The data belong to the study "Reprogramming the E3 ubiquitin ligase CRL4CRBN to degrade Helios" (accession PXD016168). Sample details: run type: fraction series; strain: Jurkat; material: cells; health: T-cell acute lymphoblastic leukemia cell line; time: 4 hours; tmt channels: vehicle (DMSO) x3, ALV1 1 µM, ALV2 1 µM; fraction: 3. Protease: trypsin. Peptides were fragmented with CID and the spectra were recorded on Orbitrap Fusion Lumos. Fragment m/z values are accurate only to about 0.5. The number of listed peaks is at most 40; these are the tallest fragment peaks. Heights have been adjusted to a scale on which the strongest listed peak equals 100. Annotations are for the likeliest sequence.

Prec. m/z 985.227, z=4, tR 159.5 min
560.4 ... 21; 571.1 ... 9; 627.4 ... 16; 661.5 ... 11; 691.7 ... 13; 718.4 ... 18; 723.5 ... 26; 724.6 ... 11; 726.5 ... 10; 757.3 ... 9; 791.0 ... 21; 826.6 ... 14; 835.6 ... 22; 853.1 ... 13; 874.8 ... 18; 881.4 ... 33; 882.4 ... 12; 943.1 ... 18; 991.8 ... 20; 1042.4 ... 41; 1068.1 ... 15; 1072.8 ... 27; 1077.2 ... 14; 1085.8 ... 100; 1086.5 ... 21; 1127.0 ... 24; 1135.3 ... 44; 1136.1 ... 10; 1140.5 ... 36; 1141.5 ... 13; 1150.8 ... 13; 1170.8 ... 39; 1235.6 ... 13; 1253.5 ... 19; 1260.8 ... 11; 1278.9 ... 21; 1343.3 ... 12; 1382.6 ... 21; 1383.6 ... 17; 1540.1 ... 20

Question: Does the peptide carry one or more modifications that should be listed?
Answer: Yes. Modification list: a TMT 6/10/11-plex tag on the N-terminus and a TMT 6/10/11-plex tag on K31.

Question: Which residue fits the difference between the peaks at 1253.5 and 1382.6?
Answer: The spacing of 129.1 matches glutamate (E), whose residue mass is 129.0.

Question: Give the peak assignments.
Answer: 560.4 [y(3)] | 627.4 [b(10)++] | 718.4 [b(5)] | 723.5 [y(4)] | 724.6 [y(4) isotope] | 757.3 [y(17)+++] | 853.1 [y(20)+++] | 881.4 [b(6)] | 882.4 [b(6) isotope] | 943.1 [y(13)++] | 991.8 [y(14)++] | 1042.4 [y(15)++] | 1072.8 [b(27)+++] | 1085.8 [y(16)++] | 1127.0 [b(28)+++ or y(17)-NH3++] | 1135.3 [y(17)++] | 1140.5 [b(9)] | 1141.5 [b(9) isotope] | 1150.8 [b(29)+++] | 1170.8 [y(18)++] | 1253.5 [b(10)] | 1278.9 [y(20)++] | 1343.3 [y(21)++] | 1382.6 [b(11)] | 1383.6 [b(11) isotope] | 1540.1 [b(26)++]

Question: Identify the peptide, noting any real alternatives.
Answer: (+229.16)-DQGSTYSGDLESEAVSTPHSWEEELNHYALK(+229.16), 99%

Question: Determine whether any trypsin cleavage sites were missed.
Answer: Missed cleavages: none.

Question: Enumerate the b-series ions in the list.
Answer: b5, b6, b9, b10, b11, b26, b27 and b29.

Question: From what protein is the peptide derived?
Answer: Zinc finger MYM-type protein 4 (ZMYM4, Q5VZL5), residues 1085 to 1115.

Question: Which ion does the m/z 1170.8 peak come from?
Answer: The peak at m/z 1170.8 belongs to y(18)++, i.e. the last 18 residues (AVSTPHSWEEELNHYALK), charge 2+.